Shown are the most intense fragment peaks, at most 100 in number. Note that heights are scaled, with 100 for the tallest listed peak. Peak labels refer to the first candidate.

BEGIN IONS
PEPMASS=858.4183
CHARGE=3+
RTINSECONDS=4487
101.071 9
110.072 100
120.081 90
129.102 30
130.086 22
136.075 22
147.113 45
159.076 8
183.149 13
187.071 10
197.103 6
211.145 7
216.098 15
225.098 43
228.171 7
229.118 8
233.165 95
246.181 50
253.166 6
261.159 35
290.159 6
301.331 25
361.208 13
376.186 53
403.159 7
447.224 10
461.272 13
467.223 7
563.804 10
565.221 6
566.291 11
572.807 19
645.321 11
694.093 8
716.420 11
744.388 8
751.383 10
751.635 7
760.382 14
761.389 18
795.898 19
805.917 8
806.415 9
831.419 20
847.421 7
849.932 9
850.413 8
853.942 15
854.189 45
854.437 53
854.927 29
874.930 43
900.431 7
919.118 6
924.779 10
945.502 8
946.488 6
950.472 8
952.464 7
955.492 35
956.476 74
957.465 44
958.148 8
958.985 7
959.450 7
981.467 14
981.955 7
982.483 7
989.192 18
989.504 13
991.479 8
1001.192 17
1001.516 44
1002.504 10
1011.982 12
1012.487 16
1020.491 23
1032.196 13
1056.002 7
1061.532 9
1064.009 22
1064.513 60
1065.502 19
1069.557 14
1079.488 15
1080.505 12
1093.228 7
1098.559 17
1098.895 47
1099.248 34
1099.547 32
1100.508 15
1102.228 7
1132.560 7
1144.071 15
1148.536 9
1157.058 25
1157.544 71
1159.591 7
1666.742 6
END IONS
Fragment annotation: y1 at 147.113, y2 at 246.181, y3 at 361.208, y7 at 847.421, y14++ at 760.382, y15++ at 795.898, y16++ at 831.419, y17++ at 874.930, y18++ at 956.476, y19++ at 1020.491, y20++ at 1064.009, b2 at 261.159, b3 at 376.186, b4 at 447.224, y1-H2O at 129.102, y1-NH3 at 130.086, y2-H2O at 228.171, y8-NH3 at 959.450, y14-H2O++ at 751.383, y19-NH3++ at 1011.982, y22-NH3++ at 1148.536, a2 at 233.165, imm(Q) at 101.071, imm(F) at 120.081, imm(Y) at 136.075, y19-NH3++ M+1 at 1012.487
Interpretation: FLDASQYSAAGGSSVREMNLQDVK (prob. 99%)
Modified residues: none | Chemical formula: C109H173N31O39S | Precursor mass error: +4.0 ppm | Share of listed intensity explained: 37% | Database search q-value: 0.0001 | Order taken from the database: F1-L2, G11-E17, M18-Q21

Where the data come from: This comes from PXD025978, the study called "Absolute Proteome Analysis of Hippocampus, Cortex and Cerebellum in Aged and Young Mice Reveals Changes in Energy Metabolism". The sample is from Mus musculus. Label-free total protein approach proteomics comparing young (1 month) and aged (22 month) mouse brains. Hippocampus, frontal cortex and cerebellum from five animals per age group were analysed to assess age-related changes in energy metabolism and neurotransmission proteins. Sample conditions: strain: C57BL/10J; extract: SDS lysate, MED FASP LysC and trypsin digest. The digesting enzyme was trypsin. The fragmentation method was HCD, and the measurements were made on Q Exactive HF.